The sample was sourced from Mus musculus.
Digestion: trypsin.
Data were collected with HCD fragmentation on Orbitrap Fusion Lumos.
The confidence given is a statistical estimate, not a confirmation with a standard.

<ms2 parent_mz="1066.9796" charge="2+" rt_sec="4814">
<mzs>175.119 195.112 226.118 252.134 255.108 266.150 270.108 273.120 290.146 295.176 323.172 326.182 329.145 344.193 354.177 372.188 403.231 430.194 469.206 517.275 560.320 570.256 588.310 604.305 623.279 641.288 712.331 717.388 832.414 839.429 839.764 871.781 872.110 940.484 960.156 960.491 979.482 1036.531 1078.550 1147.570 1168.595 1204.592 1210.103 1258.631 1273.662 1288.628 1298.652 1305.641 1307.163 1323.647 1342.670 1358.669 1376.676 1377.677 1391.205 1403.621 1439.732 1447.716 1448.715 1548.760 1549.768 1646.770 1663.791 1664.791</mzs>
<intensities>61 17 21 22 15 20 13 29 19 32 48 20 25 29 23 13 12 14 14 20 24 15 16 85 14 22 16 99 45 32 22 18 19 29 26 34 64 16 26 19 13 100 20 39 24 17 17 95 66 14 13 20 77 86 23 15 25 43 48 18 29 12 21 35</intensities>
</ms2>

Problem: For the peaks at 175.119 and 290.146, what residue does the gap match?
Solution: For a gap of 115.027, the match is aspartate (D), with residue mass 115.027.

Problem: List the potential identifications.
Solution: {"GTGGVDTAATGS[+79.9663]VFDISNLDR": 0.99}

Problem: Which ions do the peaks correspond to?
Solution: 175.119 -> y1; 290.146 -> y2; 403.231 -> y3; 517.275 -> y4; 604.305 -> y5; 717.388 -> y6; 832.414 -> y7; 979.482 -> y8; 1078.550 -> y9; 623.279 -> y10 2+; 1403.621 -> y12; 273.120 -> b4; 372.188 -> b5; 1147.570 -> y10-H3PO4; 1204.592 -> y11-H3PO4; 1305.641 -> y12-H3PO4; 1376.676 -> y13-H3PO4; 1447.716 -> y14-H3PO4; 1548.760 -> y15-H3PO4; 1663.791 -> y16-H3PO4; 255.108 -> b4-H2O; 354.177 -> b5-H2O; 469.206 -> b6-H2O; 570.256 -> b7-H2O; 641.288 -> b8-H2O; 712.331 -> b9-H2O; 344.193 -> a5; 329.145 -> int. GGVD; 430.194 -> int. DISN; 1377.677 -> y13-H3PO4 isotope; 1448.715 -> y14-H3PO4 isotope; 1549.768 -> y15-H3PO4 isotope; 1664.791 -> y16-H3PO4 isotope

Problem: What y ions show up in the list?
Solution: y1, y2, y3, y4, y5, y6, y7, y8, y9, y10 and y12.

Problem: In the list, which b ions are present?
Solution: b4 and b5.

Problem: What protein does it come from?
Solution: Creatine kinase U-type, mitochondrial (Ckmt1, P30275), residues 355 to 375.

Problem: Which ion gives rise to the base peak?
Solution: The identity of the m/z 1204.592 peak is y11-H3PO4: the last 11 residues (GSVFDISNLDR), charge 1+ after loss of phosphoric acid.